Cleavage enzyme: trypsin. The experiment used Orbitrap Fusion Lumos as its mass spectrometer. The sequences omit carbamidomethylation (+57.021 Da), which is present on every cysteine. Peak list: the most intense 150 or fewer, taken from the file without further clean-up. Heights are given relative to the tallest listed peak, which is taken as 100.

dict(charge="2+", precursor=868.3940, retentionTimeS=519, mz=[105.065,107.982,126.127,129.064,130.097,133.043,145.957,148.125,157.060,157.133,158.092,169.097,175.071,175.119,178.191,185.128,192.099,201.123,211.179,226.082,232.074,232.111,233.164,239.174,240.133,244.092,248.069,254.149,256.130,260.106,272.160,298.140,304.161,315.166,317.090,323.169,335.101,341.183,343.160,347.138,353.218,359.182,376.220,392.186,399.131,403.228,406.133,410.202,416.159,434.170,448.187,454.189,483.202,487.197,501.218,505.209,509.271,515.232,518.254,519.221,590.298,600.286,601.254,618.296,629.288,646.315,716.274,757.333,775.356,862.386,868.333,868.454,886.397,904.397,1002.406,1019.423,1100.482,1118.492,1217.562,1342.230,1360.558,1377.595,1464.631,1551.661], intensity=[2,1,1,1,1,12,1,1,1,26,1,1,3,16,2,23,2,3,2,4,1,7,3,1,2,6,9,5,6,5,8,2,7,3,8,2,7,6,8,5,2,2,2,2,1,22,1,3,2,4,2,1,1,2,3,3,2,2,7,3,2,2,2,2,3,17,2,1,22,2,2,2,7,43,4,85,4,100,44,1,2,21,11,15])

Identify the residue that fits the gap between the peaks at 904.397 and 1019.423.
The gap comes to 115.026. The residue that fits is aspartate (D), residue mass 115.027.

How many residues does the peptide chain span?
It has 15 residues.

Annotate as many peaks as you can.
133.043,imm. C(cam)
157.060,internal SS-H2O
157.133,a(2)+
158.092,y(1)-NH3+
175.071,internal SS
175.119,y(1)+
185.128,b(2)+
201.123,internal LS
232.111,internal CV-CO
244.092,internal QD
248.069,internal SC
254.149,b(3)-H2O+
260.106,internal CV
272.160,b(3)+
304.161,y(2)+
317.090,internal SSC-H2O
335.101,internal SSC
341.183,b(4)-H2O+
343.160,internal QDV
347.138,internal SCV
403.228,y(3)+
434.170,internal SSCV
448.187,internal LSSC
518.254,y(4)+
519.221,b(5)+
590.298,a(6)+
600.286,b(6)-H2O+
618.296,b(6)+
629.288,y(5)-NH3+
646.315,y(5)+
775.356,y(6)+
886.397,y(7)-H2O+
904.397,y(7)+
1002.406,y(8)-NH3+
1019.423,y(8)+
1100.482,y(9)-H2O+
1118.492,y(9)+
1217.562,y(10)+
1360.558,y(11)-NH3+
1377.595,y(11)+
1464.631,y(12)+
1551.661,y(13)+

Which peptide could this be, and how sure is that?
1. ALSSCVVDEEQDVER [confident]

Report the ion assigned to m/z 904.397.
The ion y(7)+ gives the peak at m/z 904.397; it corresponds to the last 7 residues (EEQDVER), charge 1+.

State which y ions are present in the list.
y1, y2, y3, y4, y5, y6, y7, y8, y9, y10, y11, y12 and y13.